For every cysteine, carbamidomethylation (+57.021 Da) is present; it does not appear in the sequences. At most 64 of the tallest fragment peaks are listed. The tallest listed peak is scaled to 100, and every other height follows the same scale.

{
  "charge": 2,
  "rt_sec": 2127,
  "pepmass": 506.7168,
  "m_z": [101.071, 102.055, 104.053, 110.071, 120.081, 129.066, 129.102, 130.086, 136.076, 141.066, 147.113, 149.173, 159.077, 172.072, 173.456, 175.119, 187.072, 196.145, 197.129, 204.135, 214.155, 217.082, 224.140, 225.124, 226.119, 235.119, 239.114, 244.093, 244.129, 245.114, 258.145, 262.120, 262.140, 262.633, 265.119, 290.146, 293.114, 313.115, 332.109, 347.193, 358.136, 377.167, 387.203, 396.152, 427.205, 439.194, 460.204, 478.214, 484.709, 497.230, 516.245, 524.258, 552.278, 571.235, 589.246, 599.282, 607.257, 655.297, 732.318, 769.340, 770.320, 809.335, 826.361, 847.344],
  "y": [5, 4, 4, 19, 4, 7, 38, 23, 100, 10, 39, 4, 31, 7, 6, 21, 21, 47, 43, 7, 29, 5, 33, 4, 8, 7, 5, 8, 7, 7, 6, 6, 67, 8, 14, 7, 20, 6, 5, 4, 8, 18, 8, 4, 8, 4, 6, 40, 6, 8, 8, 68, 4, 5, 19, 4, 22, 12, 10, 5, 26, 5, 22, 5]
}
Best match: DAGNMPHDR (99%)
Modifications: none; Molecular formula: C39H61N15O15S; Theoretical neutral mass: 1011.4192 Da; Precursor mass error: -0.2 ppm; Bonds covered: 7 of 8; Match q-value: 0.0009; From protein: Electron transfer flavoprotein FAD-binding domain protein (etfA, D5RDU7); Residues: 307-315; Taxon: Fusobacterium nucleatum; Precursor neutral mass: 1011.419 Da; Stretches of unproven order: D1-A2
Ion assignments: 175.119 y1 | 290.146 y2 | 427.205 y3 | 524.258 y4 | 262.633 y4 2+ | 655.297 y5 | 769.340 y6 | 826.361 y7 | 187.072 b2 | 244.093 b3 | 358.136 b4 | 809.335 y7-NH3 | 159.077 a2 | 104.053 Imm-M | 110.071 Imm-H

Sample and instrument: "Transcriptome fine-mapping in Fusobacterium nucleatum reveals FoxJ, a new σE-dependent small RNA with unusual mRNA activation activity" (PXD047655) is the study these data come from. The sample was sourced from Fusobacterium nucleatum subsp. nucleatum ATCC 23726. Sample details: strain: ATCC 23726; material: cells; genome: NZ_CP028109.1. The peptides come from proteins digested with trypsin. MS instrument: Orbitrap Fusion | fragmentation: HCD.